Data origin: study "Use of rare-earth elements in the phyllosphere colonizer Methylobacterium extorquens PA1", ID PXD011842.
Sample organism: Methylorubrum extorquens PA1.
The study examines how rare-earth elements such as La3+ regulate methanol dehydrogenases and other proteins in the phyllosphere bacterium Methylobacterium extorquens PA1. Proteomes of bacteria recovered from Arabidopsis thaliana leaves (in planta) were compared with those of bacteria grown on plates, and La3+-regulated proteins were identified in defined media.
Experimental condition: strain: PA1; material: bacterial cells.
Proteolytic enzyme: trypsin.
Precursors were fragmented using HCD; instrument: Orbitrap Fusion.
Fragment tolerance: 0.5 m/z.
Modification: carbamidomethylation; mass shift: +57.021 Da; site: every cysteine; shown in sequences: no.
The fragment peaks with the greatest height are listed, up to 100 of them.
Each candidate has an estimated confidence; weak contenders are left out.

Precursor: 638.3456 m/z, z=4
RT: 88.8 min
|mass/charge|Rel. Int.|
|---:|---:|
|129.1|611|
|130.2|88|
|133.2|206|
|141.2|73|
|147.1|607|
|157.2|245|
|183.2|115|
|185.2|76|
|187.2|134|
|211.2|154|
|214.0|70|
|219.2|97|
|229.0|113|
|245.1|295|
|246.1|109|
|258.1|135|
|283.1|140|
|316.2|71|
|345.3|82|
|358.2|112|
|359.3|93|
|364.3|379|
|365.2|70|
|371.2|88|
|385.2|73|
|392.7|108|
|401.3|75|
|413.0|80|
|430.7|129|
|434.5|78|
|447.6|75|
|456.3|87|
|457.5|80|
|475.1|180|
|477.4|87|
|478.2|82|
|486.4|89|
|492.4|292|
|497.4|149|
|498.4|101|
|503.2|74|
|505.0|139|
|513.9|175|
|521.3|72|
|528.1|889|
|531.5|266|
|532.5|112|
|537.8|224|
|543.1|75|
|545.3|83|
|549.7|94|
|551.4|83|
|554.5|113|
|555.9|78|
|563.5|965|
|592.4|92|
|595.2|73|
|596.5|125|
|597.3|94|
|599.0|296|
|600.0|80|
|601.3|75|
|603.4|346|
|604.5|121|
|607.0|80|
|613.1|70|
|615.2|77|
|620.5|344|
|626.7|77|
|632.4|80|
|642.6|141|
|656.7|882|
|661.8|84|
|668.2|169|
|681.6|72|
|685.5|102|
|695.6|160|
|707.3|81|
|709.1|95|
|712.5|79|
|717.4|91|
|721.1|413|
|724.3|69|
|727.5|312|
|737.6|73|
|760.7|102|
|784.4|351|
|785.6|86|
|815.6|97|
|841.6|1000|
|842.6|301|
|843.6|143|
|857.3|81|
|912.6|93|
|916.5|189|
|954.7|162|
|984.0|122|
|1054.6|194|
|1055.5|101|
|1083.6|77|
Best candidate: GVPIFKPEEAAAAADELGGPVWVVK
Chance of being right: 99%
Could also be: -
Modified residues: none; Monoisotopic mass: 2549.3530 Da; Intensity explained: 28%; Backbone bonds with an ion: 9 of 24; Protein: Succinate--CoA ligase [ADP-forming] subunit beta (sucC, A0A1S1P7B2); Taxon: Methylorubrum extorquens; Measured neutral mass: 2549.353 Da
What each peak is: 841.6: y_8, 129.1: a_2 or y_1-H2O, 147.1: y_1, 364.3: y_6^2+, 784.4: y_7, 727.5: y_6, 842.6: y_8 M+1, 531.5: y_4, 157.2: b_2, 954.7: y_9, 642.6: b_6, 532.5: y_4 M+1, 912.6: b_19^2+, 785.6: y_7 M+1, 345.3: y_3, 632.4: b_13-H2O^2+